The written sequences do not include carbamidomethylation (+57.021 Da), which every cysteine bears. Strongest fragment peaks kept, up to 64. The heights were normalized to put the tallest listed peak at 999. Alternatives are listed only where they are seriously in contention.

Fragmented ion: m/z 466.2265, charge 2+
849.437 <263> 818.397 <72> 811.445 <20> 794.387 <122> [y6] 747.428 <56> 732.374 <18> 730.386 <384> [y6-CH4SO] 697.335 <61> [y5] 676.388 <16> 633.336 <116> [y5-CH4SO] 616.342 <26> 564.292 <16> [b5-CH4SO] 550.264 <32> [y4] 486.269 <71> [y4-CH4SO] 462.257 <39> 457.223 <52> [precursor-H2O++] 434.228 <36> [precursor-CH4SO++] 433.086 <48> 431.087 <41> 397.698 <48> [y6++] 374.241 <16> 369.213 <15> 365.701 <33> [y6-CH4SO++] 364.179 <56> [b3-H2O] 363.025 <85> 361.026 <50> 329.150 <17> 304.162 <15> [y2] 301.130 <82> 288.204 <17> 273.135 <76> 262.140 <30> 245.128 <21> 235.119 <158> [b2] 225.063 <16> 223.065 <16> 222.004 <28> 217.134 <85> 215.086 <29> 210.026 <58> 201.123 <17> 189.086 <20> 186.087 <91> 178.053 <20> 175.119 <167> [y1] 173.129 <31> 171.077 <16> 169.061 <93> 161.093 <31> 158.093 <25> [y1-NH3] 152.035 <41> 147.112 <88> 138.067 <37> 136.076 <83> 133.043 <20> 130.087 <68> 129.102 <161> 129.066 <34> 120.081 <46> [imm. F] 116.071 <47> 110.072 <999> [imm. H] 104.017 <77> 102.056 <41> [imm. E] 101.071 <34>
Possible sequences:
1) HPFM(+15.99)VER, 99%
Modified residues: oxidation on M4 | Calculated mass: 930.4382 Da | Precursor mass error: +0.3 ppm | Intensity explained: 52% | Bonds covered: 5 of 6 | Measured neutral mass: 930.438 Da

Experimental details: Proteins were cut into peptides with trypsin. Instrument used: Orbitrap Fusion. Note that fragments of known charge are reported as if singly charged.